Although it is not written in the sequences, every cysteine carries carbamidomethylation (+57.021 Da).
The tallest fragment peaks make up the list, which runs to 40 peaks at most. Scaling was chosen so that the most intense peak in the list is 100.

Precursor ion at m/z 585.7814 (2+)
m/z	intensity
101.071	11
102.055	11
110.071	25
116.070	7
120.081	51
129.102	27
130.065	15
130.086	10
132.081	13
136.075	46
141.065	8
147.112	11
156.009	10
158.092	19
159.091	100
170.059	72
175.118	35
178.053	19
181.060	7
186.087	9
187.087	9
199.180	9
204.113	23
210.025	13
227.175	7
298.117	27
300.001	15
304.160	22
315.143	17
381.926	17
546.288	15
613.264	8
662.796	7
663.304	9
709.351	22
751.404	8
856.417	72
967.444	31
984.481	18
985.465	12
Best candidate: WQFYLEER 99%
Formula: C56H75N13O15; Theoretical neutral mass: 1169.5506 Da; Precursor error: -2.0 ppm; Share of listed intensity explained: 57%; Cleavages seen: 6 of 7; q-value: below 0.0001; Precursor neutral mass: 1169.548 Da; Order not fixed by the main ion series: L5-E6
Ions assigned:
101.071	11	imm. Q
102.055	11	imm. E
110.071	25	?
116.070	7	?
120.081	51	imm. F
129.102	27	?
130.065	15	?
130.086	10	?
132.081	13	?
136.075	46	imm. Y
141.065	8	?
147.112	11	?
156.009	10	?
158.092	19	y1-NH3
159.091	100	imm. W
170.059	72	?
175.118	35	y1
178.053	19	?
181.060	7	?
186.087	9	?
187.087	9	?
199.180	9	?
204.113	23	?
210.025	13	?
227.175	7	?
298.117	27	b2-NH3
300.001	15	?
304.160	22	y2
315.143	17	b2
381.926	17	?
546.288	15	y4
613.264	8	?
662.796	7	?
663.304	9	?
709.351	22	y5
751.404	8	?
856.417	72	y6
967.444	31	y7-NH3
984.481	18	y7
985.465	12	?

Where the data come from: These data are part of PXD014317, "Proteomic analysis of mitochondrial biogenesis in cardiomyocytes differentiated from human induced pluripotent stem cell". Species listed for the study: Homo sapiens and Mus musculus. Recorded for this sample: material: heart; time: adult (90 days); extract: mitochondria-enriched protein extract. Enzyme used for proteolysis: trypsin. Note that the instrument was Q Exactive.